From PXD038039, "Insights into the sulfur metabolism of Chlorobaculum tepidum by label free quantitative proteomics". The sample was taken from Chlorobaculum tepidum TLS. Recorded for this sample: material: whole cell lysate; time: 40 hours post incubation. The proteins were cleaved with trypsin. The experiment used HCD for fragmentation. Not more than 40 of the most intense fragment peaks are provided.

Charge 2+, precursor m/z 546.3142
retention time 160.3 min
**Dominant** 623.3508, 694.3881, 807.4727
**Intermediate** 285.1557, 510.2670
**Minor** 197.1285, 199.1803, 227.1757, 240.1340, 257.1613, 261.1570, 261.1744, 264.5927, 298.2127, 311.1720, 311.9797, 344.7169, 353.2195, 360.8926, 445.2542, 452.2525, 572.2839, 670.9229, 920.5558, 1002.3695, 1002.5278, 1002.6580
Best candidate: GNLLALFTSR, very high
Mods: none; Chemical formula: C49H82N14O14; Calculated monoisotopic mass: 1090.6135 Da; Error: +0.3 ppm; Intensity explained: 78%; Cleavages seen: 5 of 9
Fragment assignments:
199.1803,int(LL-CO)
227.1757,int(LL)
257.1613,a3
285.1557,b3
298.2127,int(LLA)
452.2525,b5-NH3
510.2670,y4
623.3508,y5
694.3881,y6
807.4727,y7
920.5558,y8